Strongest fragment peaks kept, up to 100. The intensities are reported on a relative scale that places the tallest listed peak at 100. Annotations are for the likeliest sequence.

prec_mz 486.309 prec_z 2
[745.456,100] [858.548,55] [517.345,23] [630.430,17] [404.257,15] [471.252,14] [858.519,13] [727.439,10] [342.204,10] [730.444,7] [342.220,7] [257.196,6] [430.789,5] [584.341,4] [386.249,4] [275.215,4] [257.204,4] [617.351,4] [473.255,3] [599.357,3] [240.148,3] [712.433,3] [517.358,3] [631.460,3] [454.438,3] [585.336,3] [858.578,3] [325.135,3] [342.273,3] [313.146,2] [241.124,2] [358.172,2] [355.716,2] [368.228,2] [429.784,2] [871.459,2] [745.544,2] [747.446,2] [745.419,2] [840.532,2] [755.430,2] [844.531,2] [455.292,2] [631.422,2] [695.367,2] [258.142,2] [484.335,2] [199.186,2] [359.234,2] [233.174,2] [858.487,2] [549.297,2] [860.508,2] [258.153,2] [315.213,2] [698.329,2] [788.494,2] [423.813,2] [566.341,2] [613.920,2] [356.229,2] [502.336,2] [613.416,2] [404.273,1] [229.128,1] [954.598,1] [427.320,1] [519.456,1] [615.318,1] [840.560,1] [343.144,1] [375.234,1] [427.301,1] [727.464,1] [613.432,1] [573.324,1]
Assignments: {"275.215": "y2", "404.257": "y3", "517.345": "y4", "630.430": "y5", "745.456": "y6", "858.548": "y7", "342.204": "b3", "455.292": "b4", "386.249": "y3-H2O", "727.439": "y6-H2O", "840.532": "y7-H2O", "199.186": "a2", "427.301": "a4", "471.252": "int DILE"}
Proposed peptides:
1. ILDILEKK | tentative, 50%
2. ILDLIEKK | tentative, 50%
Mass alone cannot separate the I and L versions.

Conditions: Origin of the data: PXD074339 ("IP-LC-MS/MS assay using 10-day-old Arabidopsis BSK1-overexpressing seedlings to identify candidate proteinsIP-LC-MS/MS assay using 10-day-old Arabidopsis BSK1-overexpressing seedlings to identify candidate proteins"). The sample is from Arabidopsis thaliana. The digestion used trypsin. The peptide ions were fragmented by CID; the mass spectrometer was timsTOF Pro.